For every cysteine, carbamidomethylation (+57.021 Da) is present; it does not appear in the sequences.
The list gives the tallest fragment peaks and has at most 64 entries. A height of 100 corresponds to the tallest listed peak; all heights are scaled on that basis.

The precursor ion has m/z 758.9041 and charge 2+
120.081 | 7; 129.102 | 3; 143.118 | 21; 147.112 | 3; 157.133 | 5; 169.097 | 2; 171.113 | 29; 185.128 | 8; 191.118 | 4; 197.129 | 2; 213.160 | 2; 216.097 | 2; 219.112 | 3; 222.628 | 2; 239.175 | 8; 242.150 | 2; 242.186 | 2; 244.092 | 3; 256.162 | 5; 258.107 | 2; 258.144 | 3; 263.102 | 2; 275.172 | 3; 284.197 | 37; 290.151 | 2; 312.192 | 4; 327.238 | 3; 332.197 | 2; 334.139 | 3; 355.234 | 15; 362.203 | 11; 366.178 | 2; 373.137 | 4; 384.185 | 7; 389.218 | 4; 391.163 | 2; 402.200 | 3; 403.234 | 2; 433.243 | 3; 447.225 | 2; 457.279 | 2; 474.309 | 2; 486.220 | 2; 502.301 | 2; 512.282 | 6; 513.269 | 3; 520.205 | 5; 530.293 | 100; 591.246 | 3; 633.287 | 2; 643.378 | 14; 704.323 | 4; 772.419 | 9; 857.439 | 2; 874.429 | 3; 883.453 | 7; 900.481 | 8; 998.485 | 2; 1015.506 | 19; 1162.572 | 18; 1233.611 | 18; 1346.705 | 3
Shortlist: {"AVIAFDQEIPASQK": 0.99}
Chemical formula: C68H109N17O22; Calculated mass: 1515.7933 Da; Bonds covered: 12 of 13; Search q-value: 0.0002
Peak assignments: {"y1+": 147.112, "y2+": 275.172, "y3+": 362.203, "y4+": 433.243, "y5+": 530.293, "y6+": 643.378, "y7+": 772.419, "y8+": 900.481, "y9+": 1015.506, "y10+": 1162.572, "y11+": 1233.611, "y12+": 1346.705, "b2+": 171.113, "b3+": 284.197, "b4+": 355.234, "b5+": 502.301, "b8+": 874.429, "y1-H2O+": 129.102, "y2-NH3+": 258.144, "y5-H2O+": 512.282, "y5-NH3+": 513.269, "y8-NH3+": 883.453, "y9-NH3+": 998.485, "a2+": 143.118, "a4+": 327.238, "a5+": 474.309, "int. IA-CO": 157.133, "int. PA": 169.097, "int. IA": 185.128, "int. AF-CO": 191.118, "int. VI": 213.160, "int. SQ": 216.097, "int. AF": 219.112, "int. DQ": 244.092, "int. QE": 258.107, "int. FD": 263.102, "int. IAF": 332.197, "int. AFD": 334.139, "int. DQE": 373.137, "int. PASQ": 384.185, "int. FDQ": 391.163, "int. IAFD": 447.225, "int. DQEI": 486.220, "int. FDQE": 520.205, "Imm-F": 120.081}

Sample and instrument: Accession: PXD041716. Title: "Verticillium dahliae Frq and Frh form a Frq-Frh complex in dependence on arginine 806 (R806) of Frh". Species: Verticillium dahliae JR2. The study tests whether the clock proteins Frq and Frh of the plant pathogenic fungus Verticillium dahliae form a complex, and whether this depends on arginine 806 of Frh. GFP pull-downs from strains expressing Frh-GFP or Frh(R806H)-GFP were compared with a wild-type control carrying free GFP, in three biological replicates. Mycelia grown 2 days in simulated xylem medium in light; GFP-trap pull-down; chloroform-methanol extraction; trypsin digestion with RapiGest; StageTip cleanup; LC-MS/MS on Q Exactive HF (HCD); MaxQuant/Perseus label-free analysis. Sample conditions: strain: JR2; material: mycelium; medium: simulated xylem medium; time: 2 days; extract: GFP pull-down eluate. Digestion protease: trypsin. The mass spectrometer used for acquisition was Q Exactive HF. Processing: isotope clusters collapsed and converted to charge 1; other peaks left as measured.